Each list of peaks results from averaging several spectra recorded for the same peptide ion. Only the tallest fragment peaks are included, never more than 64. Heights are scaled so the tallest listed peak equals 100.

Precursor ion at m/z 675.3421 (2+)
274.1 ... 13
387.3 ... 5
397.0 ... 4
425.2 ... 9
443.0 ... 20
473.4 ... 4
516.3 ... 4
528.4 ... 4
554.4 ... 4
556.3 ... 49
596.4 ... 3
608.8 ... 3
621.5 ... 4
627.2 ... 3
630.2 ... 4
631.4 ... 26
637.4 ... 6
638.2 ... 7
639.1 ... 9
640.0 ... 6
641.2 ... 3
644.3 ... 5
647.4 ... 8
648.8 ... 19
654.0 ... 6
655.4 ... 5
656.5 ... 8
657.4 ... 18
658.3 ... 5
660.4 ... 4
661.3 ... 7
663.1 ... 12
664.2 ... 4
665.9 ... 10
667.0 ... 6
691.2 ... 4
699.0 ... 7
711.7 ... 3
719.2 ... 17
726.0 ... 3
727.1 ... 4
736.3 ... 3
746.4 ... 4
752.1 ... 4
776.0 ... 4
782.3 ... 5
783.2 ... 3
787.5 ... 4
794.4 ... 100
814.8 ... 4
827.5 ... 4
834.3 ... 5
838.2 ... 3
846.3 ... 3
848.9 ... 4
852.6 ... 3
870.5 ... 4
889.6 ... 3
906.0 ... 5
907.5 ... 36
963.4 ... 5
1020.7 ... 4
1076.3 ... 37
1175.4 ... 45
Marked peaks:
- y6, 794.4
- b5, 556.3
- b10, 1175.4
- b9, 1076.3
- y7, 907.5
- y5, 631.4
- b4, 443.0
- b6, 719.2
- y2, 274.1
- b4-H2O, 425.2
- y3, 387.3
- b8, 963.4
- b7, 834.3
- y4, 516.3
Candidate: C(pyrocam)VSLIYDELVR
Confidence: very high, 99%
Theoretical neutral mass: 1348.6697 Da; Backbone bonds with an ion: 7 of 10; Source protein: Vacuolar protein sorting-associated protein 1 (vps1, Q9URZ5)

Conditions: Species of origin: Schizosaccharomyces pombe. Spectra were acquired by CID fragmentation. Fragment masses are of low resolution, good to about 0.5 m/z.